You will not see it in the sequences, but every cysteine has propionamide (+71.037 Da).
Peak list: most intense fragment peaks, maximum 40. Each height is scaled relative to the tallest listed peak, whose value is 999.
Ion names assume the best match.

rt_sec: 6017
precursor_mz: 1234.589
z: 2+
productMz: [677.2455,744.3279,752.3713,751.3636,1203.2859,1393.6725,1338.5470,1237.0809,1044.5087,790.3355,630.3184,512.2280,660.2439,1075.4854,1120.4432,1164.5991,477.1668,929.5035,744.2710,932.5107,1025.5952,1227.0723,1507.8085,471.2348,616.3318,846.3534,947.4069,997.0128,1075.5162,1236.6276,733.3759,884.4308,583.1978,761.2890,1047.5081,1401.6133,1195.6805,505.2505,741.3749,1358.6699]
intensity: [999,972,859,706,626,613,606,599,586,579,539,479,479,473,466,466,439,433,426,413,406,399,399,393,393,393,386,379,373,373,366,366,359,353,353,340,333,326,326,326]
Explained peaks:
  751.3636 y6
  1393.6725 y12
  477.1668 b4
  677.2455 b6
  790.3355 b7
  1075.4854 b10
  1047.5081 a10
Top hit: SEMEEALTAITEELAVSMKEEK (tentative)

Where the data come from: Species sampled: Homo sapiens. Sample details: material: cerebral cortex; clinical group: Alzheimer disease; extract: sarkosyl-insoluble fraction. Proteolysis was carried out with trypsin. Analysis was carried out on timsTOF Pro.